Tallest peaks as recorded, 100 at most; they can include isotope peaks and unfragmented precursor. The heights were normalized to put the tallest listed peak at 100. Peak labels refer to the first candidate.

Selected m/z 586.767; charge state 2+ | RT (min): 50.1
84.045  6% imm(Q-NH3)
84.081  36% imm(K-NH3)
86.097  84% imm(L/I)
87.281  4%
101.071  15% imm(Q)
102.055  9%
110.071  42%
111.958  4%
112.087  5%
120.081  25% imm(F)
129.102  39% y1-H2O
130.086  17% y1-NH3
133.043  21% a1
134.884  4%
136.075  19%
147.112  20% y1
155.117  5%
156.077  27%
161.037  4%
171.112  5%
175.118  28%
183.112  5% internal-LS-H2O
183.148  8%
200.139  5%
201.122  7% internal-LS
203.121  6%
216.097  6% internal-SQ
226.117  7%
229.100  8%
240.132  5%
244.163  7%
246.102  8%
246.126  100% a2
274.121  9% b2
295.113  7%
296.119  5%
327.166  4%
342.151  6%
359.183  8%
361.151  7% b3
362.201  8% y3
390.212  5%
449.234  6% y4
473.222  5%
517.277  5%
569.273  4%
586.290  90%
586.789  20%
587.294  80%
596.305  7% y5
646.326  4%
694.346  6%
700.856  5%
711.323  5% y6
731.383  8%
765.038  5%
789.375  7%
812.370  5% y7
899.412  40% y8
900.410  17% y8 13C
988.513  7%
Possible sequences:
1. C[Carbamidomethyl]LSTDFSSQK - 0.99
Modified residues: carbamidomethylation on C1; Calculated monoisotopic mass: 1171.5179 Da; Matched intensity: 50%; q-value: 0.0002; Order not shown by the fragments: C1-L2, S8-Q9

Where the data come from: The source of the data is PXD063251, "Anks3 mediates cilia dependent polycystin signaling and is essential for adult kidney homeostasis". The sample comes from Mus musculus. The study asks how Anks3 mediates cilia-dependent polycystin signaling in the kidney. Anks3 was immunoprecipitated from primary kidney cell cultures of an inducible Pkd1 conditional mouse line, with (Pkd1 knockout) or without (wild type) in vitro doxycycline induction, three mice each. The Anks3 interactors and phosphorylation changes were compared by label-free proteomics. Conditions of this sample: strain: Pkd1 flox/flox; Pax8rtTA; TetOCre; material: primary kidney cell culture; extract: anti-Anks3 immunoprecipitate, 75 kDa gel band. Digestion: trypsin. Instrument of acquisition: Q Exactive Plus.